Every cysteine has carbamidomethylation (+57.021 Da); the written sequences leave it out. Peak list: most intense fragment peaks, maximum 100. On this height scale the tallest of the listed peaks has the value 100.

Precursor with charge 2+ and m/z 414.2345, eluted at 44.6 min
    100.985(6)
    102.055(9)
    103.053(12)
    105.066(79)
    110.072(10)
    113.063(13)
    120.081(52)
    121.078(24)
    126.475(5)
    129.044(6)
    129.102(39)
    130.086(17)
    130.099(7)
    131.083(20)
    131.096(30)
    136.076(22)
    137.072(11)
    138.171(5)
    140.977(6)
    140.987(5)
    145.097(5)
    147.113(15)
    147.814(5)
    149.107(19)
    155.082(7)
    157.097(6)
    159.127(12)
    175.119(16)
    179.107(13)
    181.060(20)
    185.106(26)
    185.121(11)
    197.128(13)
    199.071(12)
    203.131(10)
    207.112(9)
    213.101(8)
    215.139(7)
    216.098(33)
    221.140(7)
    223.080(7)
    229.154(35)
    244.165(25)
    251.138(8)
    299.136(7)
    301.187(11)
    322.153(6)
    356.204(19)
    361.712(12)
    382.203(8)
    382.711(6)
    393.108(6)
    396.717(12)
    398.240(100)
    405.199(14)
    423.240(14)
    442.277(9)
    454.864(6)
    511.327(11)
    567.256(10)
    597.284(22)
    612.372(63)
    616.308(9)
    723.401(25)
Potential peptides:
  SQTLPGPK | firm, 99%
Elemental formula: C36H62N10O12 | Calculated monoisotopic mass: 826.4549 Da | Explained intensity: 34% | From protein: Laccase (LOC112295570, A9RMK2) | Taxon: Physcomitrium patens | Order not shown by the fragments: S1-Q2
Identified fragments: 129.10 [y1-H2O]; 130.09 [y1-NH3]; 147.11 [y1]; 199.07 [b2-NH3]; 216.10 [b2]; 244.17 [y2]; 299.14 [b3-H2O]; 301.19 [y3]; 361.71 [y7-H2O²⁺]; 398.24 [y4]; 511.33 [y5]; 612.37 [y6]; 723.40 [y7-NH3]

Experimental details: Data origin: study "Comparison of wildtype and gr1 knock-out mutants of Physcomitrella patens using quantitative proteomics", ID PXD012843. Sample: Physcomitrium patens. 15N metabolic labelling of protonema, mill homogenisation, SDS extraction, FASP tryptic digestion; nanoLC C18 50 cm gradient on Q Exactive Plus, positive mode, top-12 HCD data-dependent acquisition. The proteins underwent trypsin digestion. For these spectra the fragmentation method was HCD.